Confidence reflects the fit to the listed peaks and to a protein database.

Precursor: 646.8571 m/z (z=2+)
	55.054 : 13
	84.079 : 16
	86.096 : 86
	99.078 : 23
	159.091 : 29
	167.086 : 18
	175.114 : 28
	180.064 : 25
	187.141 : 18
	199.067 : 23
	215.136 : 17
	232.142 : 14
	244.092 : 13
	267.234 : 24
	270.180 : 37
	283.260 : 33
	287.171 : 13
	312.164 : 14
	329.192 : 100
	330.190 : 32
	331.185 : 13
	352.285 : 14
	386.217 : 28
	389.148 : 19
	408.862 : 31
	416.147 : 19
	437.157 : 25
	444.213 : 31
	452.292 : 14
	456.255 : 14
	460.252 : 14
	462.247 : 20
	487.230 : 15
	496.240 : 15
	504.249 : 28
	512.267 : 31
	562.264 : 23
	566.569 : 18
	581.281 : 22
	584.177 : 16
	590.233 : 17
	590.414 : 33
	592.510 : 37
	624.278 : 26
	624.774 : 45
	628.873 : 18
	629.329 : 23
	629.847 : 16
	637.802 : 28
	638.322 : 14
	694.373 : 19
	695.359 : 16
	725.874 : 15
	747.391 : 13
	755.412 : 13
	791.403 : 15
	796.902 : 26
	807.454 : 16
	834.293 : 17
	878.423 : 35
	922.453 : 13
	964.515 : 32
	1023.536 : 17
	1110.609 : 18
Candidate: GVITDIIHDPGR, highly likely
Modifications: none
Elemental formula: C56H93N17O18
Calculated monoisotopic mass: 1291.6884 Da
Share of listed intensity explained: 28%
Backbone bonds with an ion: 7 of 11
Protein: 60S ribosomal protein L8 (L484_026700, W9T0U7)
Location: 43-54
Precursor neutral mass: 1291.700 Da
Stretches of unproven order: G1-I3, T4-D5, G11-R12
Annotation:
86.096  immonium L/I
232.142  y2
270.180  b3
312.164  y3-NH3
329.192  y3
444.213  y4
512.267  y9 2+
581.281  y5
694.373  y6
807.454  y7
964.515  b9
1023.536  y9

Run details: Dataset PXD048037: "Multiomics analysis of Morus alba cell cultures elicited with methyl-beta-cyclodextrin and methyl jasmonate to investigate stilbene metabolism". Sample species: Morus alba. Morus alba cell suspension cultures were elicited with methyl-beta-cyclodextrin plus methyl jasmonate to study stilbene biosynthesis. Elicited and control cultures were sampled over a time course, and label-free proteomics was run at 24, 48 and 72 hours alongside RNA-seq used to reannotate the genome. Sample conditions: material: suspension culture cells; extract: total protein, phenol extraction, tryptic digest; time: 48 h. Protease for the digest: trypsin. Instrument: 6550 iFunnel Q-TOF LC/MS, CID.